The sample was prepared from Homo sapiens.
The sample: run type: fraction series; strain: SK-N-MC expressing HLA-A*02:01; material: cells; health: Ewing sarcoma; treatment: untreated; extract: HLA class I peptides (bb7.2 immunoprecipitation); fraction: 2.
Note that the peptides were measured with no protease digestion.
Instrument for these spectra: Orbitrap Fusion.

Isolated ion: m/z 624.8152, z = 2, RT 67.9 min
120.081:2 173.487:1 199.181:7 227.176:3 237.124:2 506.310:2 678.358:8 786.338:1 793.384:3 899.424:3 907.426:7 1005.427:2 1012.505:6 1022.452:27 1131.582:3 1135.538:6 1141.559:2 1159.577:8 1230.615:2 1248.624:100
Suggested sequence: ILDNDGDRLFA (confident, 99%)
Modifications: none
Chemical formula: C54H85N15O19
Calculated monoisotopic mass: 1247.6146 Da
Matched intensity: 98%
Backbone bonds with an ion: 9 of 10
What each peak is: imm F = 120.08, a2 = 199.18, b2 = 227.18, y2 = 237.12, y4 = 506.31, y6 = 678.36, y7 = 793.38, b8 = 899.42, y8 = 907.43, y9-NH3 = 1005.43, b9 = 1012.51, y9 = 1022.45, a10 = 1131.58, y10 = 1135.54, b10-H2O = 1141.56, b10 = 1159.58, precursor = 1248.62